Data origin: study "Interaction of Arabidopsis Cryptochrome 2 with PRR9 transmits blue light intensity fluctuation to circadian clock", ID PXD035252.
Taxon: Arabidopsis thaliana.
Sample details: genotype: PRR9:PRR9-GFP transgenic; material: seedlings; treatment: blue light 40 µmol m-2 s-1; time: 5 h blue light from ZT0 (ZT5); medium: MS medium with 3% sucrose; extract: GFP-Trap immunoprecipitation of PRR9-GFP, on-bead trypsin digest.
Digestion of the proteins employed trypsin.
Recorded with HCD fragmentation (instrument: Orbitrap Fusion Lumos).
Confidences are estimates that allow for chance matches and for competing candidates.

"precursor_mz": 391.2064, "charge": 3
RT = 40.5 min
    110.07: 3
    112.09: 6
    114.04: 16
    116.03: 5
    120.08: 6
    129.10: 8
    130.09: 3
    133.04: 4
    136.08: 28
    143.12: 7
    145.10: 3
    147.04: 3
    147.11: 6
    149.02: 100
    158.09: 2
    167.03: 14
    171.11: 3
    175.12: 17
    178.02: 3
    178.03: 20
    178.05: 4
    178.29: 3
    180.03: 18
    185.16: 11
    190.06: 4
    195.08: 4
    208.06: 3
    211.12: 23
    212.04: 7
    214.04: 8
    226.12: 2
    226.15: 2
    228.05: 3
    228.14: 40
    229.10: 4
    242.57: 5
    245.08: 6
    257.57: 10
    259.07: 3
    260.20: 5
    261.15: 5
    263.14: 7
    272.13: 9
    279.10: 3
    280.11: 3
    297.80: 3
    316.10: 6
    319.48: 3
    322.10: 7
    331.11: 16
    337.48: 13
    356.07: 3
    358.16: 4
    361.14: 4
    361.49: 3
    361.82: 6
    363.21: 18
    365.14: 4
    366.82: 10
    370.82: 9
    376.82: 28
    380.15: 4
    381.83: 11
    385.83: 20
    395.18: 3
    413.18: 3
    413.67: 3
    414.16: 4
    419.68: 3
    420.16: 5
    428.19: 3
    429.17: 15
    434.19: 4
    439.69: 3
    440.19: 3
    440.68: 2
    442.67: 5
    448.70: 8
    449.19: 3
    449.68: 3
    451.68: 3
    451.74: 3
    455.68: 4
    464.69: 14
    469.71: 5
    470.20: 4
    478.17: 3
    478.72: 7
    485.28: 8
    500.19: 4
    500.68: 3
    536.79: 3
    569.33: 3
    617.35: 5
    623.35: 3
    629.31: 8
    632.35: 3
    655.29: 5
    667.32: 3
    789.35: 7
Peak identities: 175.12 y1, 629.31 y5, 789.35 y6, 395.18 y6^2+, 158.09 y1-17, 185.16 a2, 110.07 immonium H, 112.09 immonium R-17, 133.04 immonium C(cam), 136.08 immonium Y
Peptide: LVAVC[Carbamidomethyl]GPYHR
Confidence: 85%
Lower-ranked matches: something unlisted (15%)
Mods: carbamidomethylation on C5 | Molecular formula: C52H82N16O13S | Monoisotopic mass: 1170.5968 Da | Cleavages seen: 3 of 9 | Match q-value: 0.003 | Observed mass: 1170.597 Da